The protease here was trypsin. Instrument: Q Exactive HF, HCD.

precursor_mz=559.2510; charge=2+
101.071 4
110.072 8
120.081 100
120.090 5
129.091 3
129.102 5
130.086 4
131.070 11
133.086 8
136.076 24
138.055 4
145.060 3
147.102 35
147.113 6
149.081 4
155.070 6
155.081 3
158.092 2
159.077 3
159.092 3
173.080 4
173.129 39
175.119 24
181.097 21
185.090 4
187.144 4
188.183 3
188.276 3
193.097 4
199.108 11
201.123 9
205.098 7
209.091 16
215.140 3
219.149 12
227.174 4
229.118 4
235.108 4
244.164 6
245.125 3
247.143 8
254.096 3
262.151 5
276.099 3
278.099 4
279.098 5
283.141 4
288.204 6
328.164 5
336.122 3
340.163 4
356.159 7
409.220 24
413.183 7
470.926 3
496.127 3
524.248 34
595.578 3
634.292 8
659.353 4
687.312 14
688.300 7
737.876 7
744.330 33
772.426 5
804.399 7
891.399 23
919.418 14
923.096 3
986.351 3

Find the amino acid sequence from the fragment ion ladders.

The precursor's neutral mass is 1116.487 Da, given m/z 559.2510 and charge 2+.

We read the y series from the C-terminus, starting from water plus a proton (19.018):
y1 175.119: +156.101 = R
y2 262.151: +87.032 = S
y3 409.220: +147.069 = F
y4 524.248: +115.028 = D
y5 687.312: +163.064 = Y
y6 744.330: +57.018 = G
y7 891.399: +147.069 = F
The whole peptide (MH+) lies 226.10 above the last y ion, matching possibly E + P

What the steps support is <226.10>FGYDFSR; they leave the rest open.

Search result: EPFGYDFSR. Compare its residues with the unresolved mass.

The gap of 226.10 is EP, calculated 226.095.
The peptide's calculated mass is 1116.488 Da.

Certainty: secure
Peak assignments: 120.08 -> imm(F) | 524.25 -> y4 | 744.33 -> y6 | 409.22 -> y3 | 136.08 -> imm(Y) | 175.12 -> y1 | 891.40 -> y7 | 209.09 -> b2-H2O | 687.31 -> y5 | 199.11 -> a2 | 205.10 -> internal-FG | 413.18 -> b4-H2O | 356.16 -> b3-H2O | 262.15 -> y2 | 279.10 -> internal-YD | 235.11 -> internal-FS | 245.13 -> y2-NH3 | 158.09 -> y1-NH3